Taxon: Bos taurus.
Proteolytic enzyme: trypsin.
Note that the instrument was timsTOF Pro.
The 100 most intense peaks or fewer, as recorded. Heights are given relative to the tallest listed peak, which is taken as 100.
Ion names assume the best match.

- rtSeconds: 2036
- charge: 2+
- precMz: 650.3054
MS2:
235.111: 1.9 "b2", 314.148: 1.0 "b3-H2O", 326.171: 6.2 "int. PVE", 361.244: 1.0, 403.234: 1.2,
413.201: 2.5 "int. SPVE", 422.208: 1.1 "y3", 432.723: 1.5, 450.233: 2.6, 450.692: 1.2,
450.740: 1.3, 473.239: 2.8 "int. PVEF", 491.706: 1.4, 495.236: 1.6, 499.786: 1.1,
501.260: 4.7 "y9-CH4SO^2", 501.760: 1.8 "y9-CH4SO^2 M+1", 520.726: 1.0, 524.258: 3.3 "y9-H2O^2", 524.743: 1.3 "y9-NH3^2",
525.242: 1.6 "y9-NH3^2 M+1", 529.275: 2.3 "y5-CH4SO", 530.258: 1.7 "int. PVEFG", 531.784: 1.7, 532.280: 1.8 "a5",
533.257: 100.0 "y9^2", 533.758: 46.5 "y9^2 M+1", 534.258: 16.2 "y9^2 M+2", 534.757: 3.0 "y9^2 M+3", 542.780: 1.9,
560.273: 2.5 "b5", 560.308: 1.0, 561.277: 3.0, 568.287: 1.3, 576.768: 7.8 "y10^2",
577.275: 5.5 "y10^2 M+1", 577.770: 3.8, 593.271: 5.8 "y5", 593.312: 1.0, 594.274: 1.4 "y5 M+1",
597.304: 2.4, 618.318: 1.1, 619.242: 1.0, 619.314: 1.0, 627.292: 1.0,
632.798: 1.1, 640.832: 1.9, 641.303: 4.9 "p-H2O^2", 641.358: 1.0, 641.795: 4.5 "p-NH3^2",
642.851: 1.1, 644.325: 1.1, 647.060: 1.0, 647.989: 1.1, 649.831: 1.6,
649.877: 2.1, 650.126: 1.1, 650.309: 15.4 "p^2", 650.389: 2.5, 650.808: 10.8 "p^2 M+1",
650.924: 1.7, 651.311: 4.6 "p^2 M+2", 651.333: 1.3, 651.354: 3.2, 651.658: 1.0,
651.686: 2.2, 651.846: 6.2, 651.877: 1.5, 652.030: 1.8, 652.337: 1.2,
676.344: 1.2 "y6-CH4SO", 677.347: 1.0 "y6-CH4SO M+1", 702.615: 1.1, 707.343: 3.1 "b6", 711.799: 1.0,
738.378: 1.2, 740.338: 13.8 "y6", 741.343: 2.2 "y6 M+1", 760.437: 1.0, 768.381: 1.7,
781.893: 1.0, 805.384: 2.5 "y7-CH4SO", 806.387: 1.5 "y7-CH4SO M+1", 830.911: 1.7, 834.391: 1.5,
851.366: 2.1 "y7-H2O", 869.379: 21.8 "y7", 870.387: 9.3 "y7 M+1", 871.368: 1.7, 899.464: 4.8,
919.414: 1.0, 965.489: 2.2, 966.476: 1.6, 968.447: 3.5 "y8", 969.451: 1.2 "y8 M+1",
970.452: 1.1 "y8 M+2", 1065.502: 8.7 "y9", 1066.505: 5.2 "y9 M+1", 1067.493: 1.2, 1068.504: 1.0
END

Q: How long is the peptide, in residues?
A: 11 amino acid residues.

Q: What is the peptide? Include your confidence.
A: {"FSPVEFGNM(+15.99)QK": "high, 99%"}

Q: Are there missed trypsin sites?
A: No.

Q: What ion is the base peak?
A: The identity of the m/z 533.257 peak is y9^2: the last 9 residues (PVEFGNMQK), charge 2+.

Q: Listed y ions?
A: y3, y5, y6, y7, y8, y9 and y10.